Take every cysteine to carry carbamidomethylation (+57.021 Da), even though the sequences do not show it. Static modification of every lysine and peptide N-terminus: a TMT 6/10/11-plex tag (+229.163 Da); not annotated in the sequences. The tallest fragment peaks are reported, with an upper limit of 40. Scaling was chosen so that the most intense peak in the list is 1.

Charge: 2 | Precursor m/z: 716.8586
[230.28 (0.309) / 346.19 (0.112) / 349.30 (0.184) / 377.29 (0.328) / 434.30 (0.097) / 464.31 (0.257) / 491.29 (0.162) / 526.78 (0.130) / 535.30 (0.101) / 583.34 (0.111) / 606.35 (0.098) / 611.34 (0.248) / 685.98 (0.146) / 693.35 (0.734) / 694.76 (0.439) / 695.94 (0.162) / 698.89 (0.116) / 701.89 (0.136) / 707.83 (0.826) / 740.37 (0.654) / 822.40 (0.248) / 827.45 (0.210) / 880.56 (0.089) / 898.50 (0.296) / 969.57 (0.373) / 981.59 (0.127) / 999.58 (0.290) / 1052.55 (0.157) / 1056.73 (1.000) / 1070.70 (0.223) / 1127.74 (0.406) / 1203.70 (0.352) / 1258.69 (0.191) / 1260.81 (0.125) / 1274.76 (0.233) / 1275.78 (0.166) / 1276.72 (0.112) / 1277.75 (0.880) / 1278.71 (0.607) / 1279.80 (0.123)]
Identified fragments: 1056.73 -> y10; 707.83 -> precursor-H2O++; 693.35 -> y7; 740.37 -> b4; 1127.74 -> b9; 969.57 -> y9; 377.29 -> b1; 898.50 -> b6; 999.58 -> b7; 464.31 -> b2; 822.40 -> y8; 611.34 -> b3; 1070.70 -> b8; 827.45 -> b5; 1258.69 -> b10; 349.30 -> a1; 1052.55 -> b8-H2O; 981.59 -> b7-H2O; 346.19 -> y3-NH3; 583.34 -> a3; 535.30 -> y5; 606.35 -> y6; 434.30 -> y4; 880.56 -> b6-H2O
Candidate: FSFESATAGMR, confident
Modifications: only the fixed ones | Chemical formula: C60[13C]4H98N15[15N]O19S | Theoretical neutral mass: 1431.7019 Da | Error: +0.5 ppm | Intensity explained: 64% | Protein: Narbonolide/10-deoxymethynolide synthase PikA1 (PAPYR_8948, A0ABQ8U9J5) | Protein positions: 8966-8976 | Measured neutral mass: 1431.703 Da

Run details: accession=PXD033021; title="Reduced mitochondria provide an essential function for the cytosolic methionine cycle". The specimen is from Paratrimastix pyriformis. Sample conditions: material: cells; tmt channels: differential centrifugation subcellular fractions (LOPIT). The proteins underwent trypsin digestion. Spectra were acquired by CID fragmentation; the instrument was Orbitrap Fusion. Fragment masses are of low resolution, good to about 0.5 m/z.